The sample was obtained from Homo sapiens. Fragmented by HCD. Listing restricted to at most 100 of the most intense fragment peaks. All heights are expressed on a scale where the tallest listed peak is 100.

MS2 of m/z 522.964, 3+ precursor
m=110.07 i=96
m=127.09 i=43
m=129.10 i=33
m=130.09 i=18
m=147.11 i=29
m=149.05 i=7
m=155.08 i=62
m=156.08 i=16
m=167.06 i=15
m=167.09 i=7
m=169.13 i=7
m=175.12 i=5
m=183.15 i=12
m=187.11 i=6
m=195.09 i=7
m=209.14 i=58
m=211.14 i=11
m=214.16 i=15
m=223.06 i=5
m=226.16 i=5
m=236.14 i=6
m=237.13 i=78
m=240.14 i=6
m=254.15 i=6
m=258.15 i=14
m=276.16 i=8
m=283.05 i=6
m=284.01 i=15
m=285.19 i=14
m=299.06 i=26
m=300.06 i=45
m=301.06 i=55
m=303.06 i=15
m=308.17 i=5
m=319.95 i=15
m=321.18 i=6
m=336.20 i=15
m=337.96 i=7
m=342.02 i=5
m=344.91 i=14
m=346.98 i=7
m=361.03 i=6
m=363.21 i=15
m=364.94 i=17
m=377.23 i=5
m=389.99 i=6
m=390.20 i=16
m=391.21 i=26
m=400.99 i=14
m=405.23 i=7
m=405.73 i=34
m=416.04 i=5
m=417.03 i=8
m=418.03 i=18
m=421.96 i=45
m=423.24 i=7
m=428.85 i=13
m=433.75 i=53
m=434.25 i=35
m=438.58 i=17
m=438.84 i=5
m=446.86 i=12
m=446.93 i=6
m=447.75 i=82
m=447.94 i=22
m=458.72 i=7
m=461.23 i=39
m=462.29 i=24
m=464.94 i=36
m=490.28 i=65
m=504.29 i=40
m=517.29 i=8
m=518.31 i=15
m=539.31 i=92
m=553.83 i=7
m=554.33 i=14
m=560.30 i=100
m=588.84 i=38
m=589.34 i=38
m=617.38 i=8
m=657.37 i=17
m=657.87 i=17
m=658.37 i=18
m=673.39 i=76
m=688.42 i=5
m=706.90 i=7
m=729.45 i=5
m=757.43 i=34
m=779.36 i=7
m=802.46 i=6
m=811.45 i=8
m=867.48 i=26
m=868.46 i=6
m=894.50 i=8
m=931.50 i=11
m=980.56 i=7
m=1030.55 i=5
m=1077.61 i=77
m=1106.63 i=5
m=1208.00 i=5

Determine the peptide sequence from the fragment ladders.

The precursor at m/z 522.964 with charge 3+ has a neutral mass of 1565.870 Da.

Here is the y series, read from the C-terminus and starting from water plus a proton (19.018):
y1 147.11: +128.09 = K
y2 276.16: +129.05 = E
y3 390.20: +114.04 = N
y4 461.23: +71.03 = A
y5 560.30: +99.07 = V
y6 673.39: +113.09 = L/I
y8 867.48: +194.09 = perhaps G + H, or P + P (order unknown)
y9 980.56: +113.08 = L/I
y10 1077.61: +97.05 = P
Gap from the last y ion to MH+: 489.27 = a stretch that the mass alone does not identify

b series, N-terminal end first, starting from the mass of a proton (1.007):
b2 155.08: +154.07 = perhaps G + P (order unknown)
b3 254.15: +99.07 = V
b4 391.21: +137.06 = H
b5 490.28: +99.07 = V
b? 757.43: +267.15 = a stretch that the mass alone does not identify
b? 894.50: +137.07 = H

Across the two ladders, b 757.43 to the complement of y 867.48: 57.03 = G

Partial sequence: [154.07]VHVPLGHLVANEK. Each L may be isoleucine.

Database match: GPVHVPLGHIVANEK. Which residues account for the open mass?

Gap 154.07 -> GP (154.074)
Total: 1565.868 Da calculated, 1565.870 Da from the precursor.

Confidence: almost certain
Labelled peaks: y1 +K 147.11; y2 +E 276.16; y3 +N 390.20; y4 +A 461.23; y5 +V 560.30; y6 +I 673.39; y7(2+) +H 405.73; y8 +G 867.48; y9 +L 980.56; y10 +P 1077.61; y10(2+) 539.31; y11(2+) +V 588.84; y12(2+) +H 657.37; y12(3+) 438.58; y13(2+) +V 706.90; b2 +GP 155.08; b3 +V 254.15; b4 +H 391.21; b5 +V 490.28; b8 +PLG 757.43; b9 +H 894.50; b9(2+) 447.75; b10(2+) +I 504.29; b11(2+) +V 553.83; b12(2+) +A 589.34; y1-18 129.10; y1-17 130.09; y2-18 258.15; b3-18 236.14; a2 127.09; a3 226.16; a4 363.21; a8 729.45; parent-17(3+) 517.29; GH-28 internal 167.09; PL-28 internal 183.15; GH internal 195.09; VH-28 internal 209.14; PL internal 211.14; VH internal 237.13; LGH internal 308.17; VHV internal 336.20; PLGH internal 405.23; PLGHI internal 518.31; PLGHIV internal 617.38; Imm-H 110.07; y12(2+) isotope 657.87; y12(2+) 2nd isotope 658.37